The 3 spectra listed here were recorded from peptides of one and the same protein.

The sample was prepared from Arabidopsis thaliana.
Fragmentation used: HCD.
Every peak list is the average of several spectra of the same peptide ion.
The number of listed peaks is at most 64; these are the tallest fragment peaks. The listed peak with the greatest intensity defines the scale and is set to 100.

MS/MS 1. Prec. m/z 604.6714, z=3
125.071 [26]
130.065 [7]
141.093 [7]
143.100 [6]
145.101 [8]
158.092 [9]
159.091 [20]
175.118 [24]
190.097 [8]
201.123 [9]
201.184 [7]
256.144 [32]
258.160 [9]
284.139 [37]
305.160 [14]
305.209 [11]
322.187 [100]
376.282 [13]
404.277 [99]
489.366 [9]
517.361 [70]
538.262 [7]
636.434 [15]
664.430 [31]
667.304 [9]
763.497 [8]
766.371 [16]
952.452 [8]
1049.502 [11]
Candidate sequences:
* (itraq8)-VLFVPWVETDFR, 99%
Peak annotations:
158.092: y1-17
159.091: Imm-W
175.118: y1
256.144: internal PW-28
284.139: internal PW
305.160: y2-17
305.209: cleaved tag
322.187: y2
376.282: a1
404.277: b1
489.366: a2
517.361: b2
538.262: y4
636.434: a3
664.430: b3
667.304: y5
763.497: b4
766.371: y6
952.452: y7
1049.502: y8

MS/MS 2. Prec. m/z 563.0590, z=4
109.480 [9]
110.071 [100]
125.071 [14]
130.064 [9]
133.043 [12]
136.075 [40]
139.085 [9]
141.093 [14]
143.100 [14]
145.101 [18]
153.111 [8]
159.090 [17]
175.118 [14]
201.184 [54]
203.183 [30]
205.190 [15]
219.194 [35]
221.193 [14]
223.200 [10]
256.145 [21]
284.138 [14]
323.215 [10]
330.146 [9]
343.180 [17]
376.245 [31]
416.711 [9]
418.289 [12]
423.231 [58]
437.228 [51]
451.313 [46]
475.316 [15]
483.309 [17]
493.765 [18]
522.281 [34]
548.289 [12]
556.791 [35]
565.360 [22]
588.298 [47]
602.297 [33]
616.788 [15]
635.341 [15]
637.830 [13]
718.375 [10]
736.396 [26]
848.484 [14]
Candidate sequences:
* (itraq8)-AVC(cam)THLGC(cam)VVPWNK(itraq8), 99%
Peak annotations:
110.071: Imm-H
133.043: Imm-C(cam)
159.090: Imm-W
256.145: internal PW-28
284.138: internal PW
376.245: b1
437.228: b5^2+
451.313: y1
475.316: b2
493.765: b6^2+
522.281: b7^2+
565.360: y2
602.297: b8^2+
635.341: b3
718.375: b4-18
736.396: b4
848.484: y4

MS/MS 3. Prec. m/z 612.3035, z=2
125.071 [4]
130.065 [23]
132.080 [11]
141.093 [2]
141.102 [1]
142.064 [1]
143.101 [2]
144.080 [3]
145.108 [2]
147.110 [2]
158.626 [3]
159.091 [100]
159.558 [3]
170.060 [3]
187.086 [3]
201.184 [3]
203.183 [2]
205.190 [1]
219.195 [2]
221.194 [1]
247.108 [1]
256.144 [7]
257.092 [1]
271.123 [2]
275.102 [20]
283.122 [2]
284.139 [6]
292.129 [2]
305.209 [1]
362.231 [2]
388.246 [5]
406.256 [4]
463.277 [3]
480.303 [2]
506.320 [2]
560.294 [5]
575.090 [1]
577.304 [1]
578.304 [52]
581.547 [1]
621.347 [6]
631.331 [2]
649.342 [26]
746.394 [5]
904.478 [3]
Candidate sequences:
* (itraq8)-TGDAPWWS, 99%
Peak annotations:
159.091: Imm-W
256.144: internal PW-28
284.139: internal PW
292.129: y2
305.209: cleaved tag
406.256: b1
463.277: b2
560.294: b3-18
578.304: b3
621.347: a4
631.331: b4-18
649.342: b4
746.394: b5

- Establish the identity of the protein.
  Cytochrome b6-f complex iron-sulfur subunit, chloroplastic (petC, Q9ZR03).

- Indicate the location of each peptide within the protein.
  AVCTHLGCVVPWNK (155-168), VLFVPWVETDFR (210-221), TGDAPWWS (222-229).

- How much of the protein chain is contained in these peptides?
  Out of 229 residues, 34; that is 15%.